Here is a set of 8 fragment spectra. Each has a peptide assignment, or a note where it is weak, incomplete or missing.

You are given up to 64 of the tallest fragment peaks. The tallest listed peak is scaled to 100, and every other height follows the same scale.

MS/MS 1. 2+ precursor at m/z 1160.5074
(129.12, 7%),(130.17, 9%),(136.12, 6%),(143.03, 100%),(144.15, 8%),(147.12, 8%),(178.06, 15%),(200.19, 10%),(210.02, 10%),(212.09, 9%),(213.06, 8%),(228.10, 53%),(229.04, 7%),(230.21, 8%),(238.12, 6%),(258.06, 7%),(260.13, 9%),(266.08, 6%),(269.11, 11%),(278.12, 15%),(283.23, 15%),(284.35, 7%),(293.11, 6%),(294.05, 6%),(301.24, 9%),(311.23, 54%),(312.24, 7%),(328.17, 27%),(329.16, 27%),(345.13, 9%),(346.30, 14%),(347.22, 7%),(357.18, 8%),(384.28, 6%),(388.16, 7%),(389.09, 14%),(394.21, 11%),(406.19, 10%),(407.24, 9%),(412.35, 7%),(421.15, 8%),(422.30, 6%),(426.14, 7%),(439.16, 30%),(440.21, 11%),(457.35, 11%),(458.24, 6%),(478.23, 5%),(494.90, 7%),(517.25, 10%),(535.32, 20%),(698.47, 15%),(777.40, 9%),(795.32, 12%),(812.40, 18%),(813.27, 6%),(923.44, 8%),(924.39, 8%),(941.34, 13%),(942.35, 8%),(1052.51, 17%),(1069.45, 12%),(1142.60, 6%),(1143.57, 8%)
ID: [+57.0215]-LGTQPDSGSSTYQENYEQMK
How sure: 75%
Could also be: none in contention
Labelled peaks: 147.12 (y1), 278.12 (y2), 406.19 (y3), 535.32 (y4), 812.40 (y6), 941.34 (y7), 1069.45 (y8), 228.10 (b2), 329.16 (b3), 457.35 (b4), 129.12 (y1-18), 130.17 (y1-17), 260.13 (y2-18), 388.16 (y3-18), 389.09 (y3-17), 517.25 (y4-18), 1052.51 (y8-17), 210.02 (b2-18), 311.23 (b3-18), 439.16 (b4-18), 143.03 (a1), 200.19 (a2), 301.24 (a3), 795.32 (b8-18 or y6-17), 923.44 (y7-18 or y16-18^2), 136.12 (Imm-Y), 942.35 (y7 isotope)

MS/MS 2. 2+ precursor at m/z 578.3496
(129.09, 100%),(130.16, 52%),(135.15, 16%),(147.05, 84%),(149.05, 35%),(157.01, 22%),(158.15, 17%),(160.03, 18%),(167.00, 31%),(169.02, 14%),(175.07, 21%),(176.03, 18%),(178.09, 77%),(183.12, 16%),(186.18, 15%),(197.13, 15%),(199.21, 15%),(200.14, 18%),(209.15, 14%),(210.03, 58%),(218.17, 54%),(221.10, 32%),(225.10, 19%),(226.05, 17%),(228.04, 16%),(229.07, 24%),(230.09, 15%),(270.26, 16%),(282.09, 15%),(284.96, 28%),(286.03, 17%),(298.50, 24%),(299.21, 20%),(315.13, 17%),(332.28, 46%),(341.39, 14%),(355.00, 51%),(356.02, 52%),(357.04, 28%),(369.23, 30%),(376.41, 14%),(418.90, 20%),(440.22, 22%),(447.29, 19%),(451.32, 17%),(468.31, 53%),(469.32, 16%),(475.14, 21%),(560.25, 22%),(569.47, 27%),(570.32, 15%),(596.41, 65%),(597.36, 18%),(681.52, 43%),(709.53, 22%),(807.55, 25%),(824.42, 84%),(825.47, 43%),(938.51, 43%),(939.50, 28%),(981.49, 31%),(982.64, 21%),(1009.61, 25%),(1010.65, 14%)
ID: RLVVQIDNAK
How sure: 90%
Could also be: none in contention
Precursor error: +6.5 ppm | Share of listed intensity explained: 48% | Bond coverage: 8 of 9 | Peptide ends: one end was not made by the enzyme | Stretches of unproven order: R1-L2
Labelled peaks: 147.05 (y1), 218.17 (y2), 332.28 (y3), 447.29 (y4), 560.25 (y5), 270.26 (b2), 369.23 (b3), 468.31 (b4), 596.41 (b5), 709.53 (b6), 824.42 (b7), 938.51 (b8), 1009.61 (b9), 200.14 (y2-18), 315.13 (y3-17), 451.32 (b4-17), 807.55 (b7-17), 440.22 (a4), 129.09 (a1 or y1-18), 569.47 (precursor-18^2), 469.32 (b4 isotope), 597.36 (b5 isotope), 825.47 (b7 isotope), 939.50 (b8 isotope), 1010.65 (b9 isotope)

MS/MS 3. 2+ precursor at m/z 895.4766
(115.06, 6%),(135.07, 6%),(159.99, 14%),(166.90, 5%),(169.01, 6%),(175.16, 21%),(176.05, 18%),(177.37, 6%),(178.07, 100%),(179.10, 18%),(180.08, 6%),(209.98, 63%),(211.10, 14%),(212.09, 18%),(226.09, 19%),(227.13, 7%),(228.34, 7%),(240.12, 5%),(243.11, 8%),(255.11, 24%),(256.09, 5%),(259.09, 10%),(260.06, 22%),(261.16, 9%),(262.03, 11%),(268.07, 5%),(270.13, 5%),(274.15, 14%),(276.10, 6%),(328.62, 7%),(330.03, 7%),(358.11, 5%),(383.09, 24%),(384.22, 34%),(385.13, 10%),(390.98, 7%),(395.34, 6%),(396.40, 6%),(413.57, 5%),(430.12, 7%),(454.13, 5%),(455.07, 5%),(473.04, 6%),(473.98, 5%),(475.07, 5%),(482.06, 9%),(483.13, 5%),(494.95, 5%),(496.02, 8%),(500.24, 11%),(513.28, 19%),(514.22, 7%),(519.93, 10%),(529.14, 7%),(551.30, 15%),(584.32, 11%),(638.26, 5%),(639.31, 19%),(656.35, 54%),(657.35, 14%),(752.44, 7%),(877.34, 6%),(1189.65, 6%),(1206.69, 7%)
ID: [+27.9949]-IIEEAPAPGIDPEVRR
How sure: 90%
Could also be: none in contention
Precursor error: +0.9 ppm | Share of listed intensity explained: 29% | Bond coverage: 7 of 15 | Protein: Methylcrotonoyl-CoA carboxylase subunit alpha, mitochondrial (Mccc1, Q5I0C3) | Taxon: Rattus norvegicus | Stretches of unproven order: I1-I2, P6-A7, P8-D11, P12-R15
Labelled peaks: 175.16 (y1), 656.35 (y5), 519.93 (y9^2), 1206.69 (y11), 255.11 (b2), 384.22 (b3), 513.28 (b4), 584.32 (b5), 752.44 (b7), 1189.65 (y11-17), 639.31 (y12^2 or y5-17), 385.13 (b3 isotope), 514.22 (b4 isotope), 657.35 (y5 isotope)

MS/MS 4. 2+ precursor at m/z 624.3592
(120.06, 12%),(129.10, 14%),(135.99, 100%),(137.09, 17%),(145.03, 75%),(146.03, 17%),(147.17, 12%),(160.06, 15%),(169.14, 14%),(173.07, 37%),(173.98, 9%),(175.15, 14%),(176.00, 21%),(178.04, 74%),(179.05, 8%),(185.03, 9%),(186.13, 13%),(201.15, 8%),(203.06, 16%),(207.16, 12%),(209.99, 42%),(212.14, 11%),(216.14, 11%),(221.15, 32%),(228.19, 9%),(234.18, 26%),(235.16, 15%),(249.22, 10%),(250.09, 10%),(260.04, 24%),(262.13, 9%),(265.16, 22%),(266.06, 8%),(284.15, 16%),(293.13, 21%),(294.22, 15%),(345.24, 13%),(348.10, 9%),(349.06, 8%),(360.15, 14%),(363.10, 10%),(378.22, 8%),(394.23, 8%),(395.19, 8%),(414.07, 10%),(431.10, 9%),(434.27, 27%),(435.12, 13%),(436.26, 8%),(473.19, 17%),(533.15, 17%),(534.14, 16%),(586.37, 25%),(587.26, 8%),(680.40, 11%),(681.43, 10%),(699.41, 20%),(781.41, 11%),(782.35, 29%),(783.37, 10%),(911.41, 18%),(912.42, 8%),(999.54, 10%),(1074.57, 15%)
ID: TFD[+57.0215]KILIANR
How sure: 25%
Could also be: TFDK[+57.0215]ILIANR - 15%
These differ only in where the modification sits.
Labelled peaks (best match): 175.15 (y1), 360.15 (y3), 473.19 (y4), 586.37 (y5), 699.41 (y6), 999.54 (y8), 249.22 (b2), 221.15 (a2), 120.06 (Imm-F), 587.26 (y5 isotope)

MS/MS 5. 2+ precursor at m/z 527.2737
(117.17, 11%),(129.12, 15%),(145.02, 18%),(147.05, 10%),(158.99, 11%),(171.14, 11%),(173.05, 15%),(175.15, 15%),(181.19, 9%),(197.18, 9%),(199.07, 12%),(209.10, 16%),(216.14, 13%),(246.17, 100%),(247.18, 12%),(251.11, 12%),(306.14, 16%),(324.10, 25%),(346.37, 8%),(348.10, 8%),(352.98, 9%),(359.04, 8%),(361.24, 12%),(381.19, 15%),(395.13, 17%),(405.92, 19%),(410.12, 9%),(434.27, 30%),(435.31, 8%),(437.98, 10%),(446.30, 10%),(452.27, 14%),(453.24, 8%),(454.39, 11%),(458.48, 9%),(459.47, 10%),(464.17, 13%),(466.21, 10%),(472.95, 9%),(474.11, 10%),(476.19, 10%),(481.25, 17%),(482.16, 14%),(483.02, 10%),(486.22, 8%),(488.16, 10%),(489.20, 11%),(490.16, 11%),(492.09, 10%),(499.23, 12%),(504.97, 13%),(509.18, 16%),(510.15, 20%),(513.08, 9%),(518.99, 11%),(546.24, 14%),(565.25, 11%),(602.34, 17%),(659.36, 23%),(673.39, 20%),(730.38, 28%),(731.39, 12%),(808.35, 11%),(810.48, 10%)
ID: unidentified

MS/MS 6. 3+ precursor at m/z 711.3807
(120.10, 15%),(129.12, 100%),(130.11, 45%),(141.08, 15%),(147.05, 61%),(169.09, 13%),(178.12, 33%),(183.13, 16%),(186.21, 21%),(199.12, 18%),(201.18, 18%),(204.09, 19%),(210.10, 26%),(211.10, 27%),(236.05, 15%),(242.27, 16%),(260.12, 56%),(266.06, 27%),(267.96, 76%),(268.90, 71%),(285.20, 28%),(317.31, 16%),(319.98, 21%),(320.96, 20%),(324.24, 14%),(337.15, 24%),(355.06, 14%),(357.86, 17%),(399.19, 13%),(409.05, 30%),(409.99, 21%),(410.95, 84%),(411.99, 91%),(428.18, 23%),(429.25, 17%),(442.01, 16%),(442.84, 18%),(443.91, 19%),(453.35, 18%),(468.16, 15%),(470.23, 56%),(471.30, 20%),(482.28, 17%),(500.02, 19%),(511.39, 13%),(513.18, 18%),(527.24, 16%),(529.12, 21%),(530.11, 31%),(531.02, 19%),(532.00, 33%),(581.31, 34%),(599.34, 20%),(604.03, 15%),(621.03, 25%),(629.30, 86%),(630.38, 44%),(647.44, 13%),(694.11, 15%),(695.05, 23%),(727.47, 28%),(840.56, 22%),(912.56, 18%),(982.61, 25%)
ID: [+57.0215]-EGKQFSSAEEAALKEPIIK
How sure: 60%
Could also be: EGK[+57.0215]QFSSAEEAALKEPIIK - 10%
These differ only in where the modification sits.
Labelled peaks (best match): 147.05 (y1), 260.12 (y2), 470.23 (y4), 599.34 (y5), 727.47 (y6), 840.56 (y7), 982.61 (y9), 621.03 (y11^2), 324.24 (b5^2), 511.39 (b9^2), 129.12 (y1-18), 629.30 (b5-18), 120.10 (Imm-F), 471.30 (y4 isotope), 630.38 (b5-18 isotope)

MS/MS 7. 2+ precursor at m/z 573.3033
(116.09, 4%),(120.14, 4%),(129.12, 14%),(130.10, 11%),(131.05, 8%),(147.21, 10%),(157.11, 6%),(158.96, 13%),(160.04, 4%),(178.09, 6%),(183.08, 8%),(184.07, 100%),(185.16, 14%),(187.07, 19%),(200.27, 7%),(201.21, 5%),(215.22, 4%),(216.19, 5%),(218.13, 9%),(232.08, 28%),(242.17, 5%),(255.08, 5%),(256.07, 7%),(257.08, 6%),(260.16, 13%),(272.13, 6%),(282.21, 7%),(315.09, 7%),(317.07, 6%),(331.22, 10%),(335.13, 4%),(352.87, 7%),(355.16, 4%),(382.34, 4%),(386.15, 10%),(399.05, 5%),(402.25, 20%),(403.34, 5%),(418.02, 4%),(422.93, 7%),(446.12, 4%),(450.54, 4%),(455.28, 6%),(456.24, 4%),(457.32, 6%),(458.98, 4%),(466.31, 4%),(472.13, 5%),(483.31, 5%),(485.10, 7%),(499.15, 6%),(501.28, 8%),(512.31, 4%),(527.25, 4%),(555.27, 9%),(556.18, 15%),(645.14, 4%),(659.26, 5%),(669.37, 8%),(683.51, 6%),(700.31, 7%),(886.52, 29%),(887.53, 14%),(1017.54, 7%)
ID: [+57.0215]-AMGEQAVALAK
How sure: 65%
Could also be: AM[+57.0215]GEQAVALAK - 20%
These differ only in where the modification sits.
Protein: Propionyl-CoA carboxylase alpha chain, mitochondrial (Pcca, A0A8I6A8G9) | Taxon: Rattus norvegicus
Labelled peaks (best match): 147.21 (y1), 218.13 (y2), 331.22 (y3), 402.25 (y4), 501.28 (y5), 886.52 (y9), 1017.54 (y10), 260.16 (b2), 317.07 (b3), 446.12 (b4), 483.31 (y5-18), 555.27 (y6-17), 242.17 (b2-18), 556.18 (b5-18), 232.08 (a2), 129.12 (b1 or y1-18), 403.34 (y4 isotope), 887.53 (y9 isotope)

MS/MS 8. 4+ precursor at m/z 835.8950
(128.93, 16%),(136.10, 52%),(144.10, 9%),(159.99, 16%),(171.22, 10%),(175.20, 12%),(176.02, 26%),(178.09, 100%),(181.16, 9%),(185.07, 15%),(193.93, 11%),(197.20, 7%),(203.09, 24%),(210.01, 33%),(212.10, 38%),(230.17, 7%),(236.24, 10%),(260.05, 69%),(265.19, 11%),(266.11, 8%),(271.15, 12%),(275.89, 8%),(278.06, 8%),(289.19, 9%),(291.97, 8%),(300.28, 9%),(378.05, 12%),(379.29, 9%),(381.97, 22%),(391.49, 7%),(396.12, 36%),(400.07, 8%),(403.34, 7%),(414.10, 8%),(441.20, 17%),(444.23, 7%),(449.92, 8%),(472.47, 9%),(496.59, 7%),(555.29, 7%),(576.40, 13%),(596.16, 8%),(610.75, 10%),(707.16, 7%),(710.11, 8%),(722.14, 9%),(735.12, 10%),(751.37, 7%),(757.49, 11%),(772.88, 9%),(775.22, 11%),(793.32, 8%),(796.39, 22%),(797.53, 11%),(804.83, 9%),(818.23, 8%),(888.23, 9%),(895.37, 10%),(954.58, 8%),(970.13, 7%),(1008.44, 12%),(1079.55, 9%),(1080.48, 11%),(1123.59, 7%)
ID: LGTQPDSGSSTYQENYEQM[+15.9949]KALVNQLHER with an M+1 precursor
How sure: 85%
Could also be: none in contention
Share of listed intensity explained: 18% | Bond coverage: 9 of 28 | Protein: Methylcrotonoyl-CoA carboxylase beta chain, mitochondrial (Mccc2, Q5XIT9) | Taxon: Rattus norvegicus | Stretches of unproven order: L1-G2, T3-Q4, P5-N15, Y16-K20, N24-L26, H27-E28
Labelled peaks: 175.20 (y1), 441.20 (y3), 796.39 (y6), 895.37 (y7), 1008.44 (y8), 1079.55 (y9), 888.23 (y14^2), 171.22 (b2), 400.07 (b4), 136.10 (Imm-Y), 797.53 (y6 isotope)

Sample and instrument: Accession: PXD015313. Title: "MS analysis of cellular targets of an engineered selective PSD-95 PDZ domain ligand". This one is from Rattus norvegicus. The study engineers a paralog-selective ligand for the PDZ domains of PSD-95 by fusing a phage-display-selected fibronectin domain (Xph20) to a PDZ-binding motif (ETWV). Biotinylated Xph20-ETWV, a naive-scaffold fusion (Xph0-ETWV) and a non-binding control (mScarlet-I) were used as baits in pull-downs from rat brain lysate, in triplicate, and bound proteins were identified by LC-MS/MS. Sample details: strain: Sprague-Dawley; material: brain lysate pull-down; extract: streptavidin pull-down, in-gel tryptic digest. Digestion of the proteins employed trypsin. Data were collected with HCD fragmentation on Orbitrap Fusion Lumos. The fragment scans are low resolution (about ±0.5 m/z).